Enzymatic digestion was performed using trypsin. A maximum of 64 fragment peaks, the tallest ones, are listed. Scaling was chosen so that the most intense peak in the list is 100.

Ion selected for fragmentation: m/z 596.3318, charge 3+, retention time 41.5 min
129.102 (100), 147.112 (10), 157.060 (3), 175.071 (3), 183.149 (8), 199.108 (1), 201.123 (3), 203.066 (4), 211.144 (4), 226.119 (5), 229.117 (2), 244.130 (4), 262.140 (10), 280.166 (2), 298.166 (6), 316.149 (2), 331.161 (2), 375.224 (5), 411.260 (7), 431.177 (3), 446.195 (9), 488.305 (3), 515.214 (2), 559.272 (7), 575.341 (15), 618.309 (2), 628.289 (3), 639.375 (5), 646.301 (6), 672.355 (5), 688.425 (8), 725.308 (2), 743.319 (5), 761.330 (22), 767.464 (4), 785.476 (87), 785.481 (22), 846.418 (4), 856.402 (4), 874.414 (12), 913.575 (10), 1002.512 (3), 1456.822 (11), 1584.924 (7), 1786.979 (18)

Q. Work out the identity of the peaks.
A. 129.10 is y(1)-H2O, 147.11 is y(1), 175.07 is a(2), 183.15 is int PI-CO, 201.12 is int SL, 203.07 is b(2), 211.14 is int PI, 229.12 is int LD, 244.13 is y(2)-H2O, 262.14 is y(2), 316.15 is int DSL, 331.16 is b(3), 375.22 is y(3), 411.26 is int PISL, 431.18 is int DSLD, 488.31 is y(4), 515.21 is b(5)-H2O, 575.34 is y(5), 618.31 is a(6), 628.29 is b(6)-H2O, 639.38 is int PISLLD, 646.30 is b(6), 688.43 is y(6), 743.32 is b(7)-H2O, 761.33 is b(7), 767.46 is y(7)-H2O, 785.48 is y(7), 846.42 is a(8), 856.40 is b(8)-H2O, 874.41 is b(8), 913.58 is y(8), 1002.51 is b(9), 1456.82 is y(13), 1584.92 is y(14), 1786.98 is precursor

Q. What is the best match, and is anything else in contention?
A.
  SDKDSLDLKPISLLDK (prob. 99%)

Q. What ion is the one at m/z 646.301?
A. The signal at m/z 646.301 corresponds to b(6), namely the first 6 residues (SDKDSL), charge 1+.

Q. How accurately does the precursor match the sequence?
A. The m/z should be 596.3314 in theory, so the error is +0.7 ppm.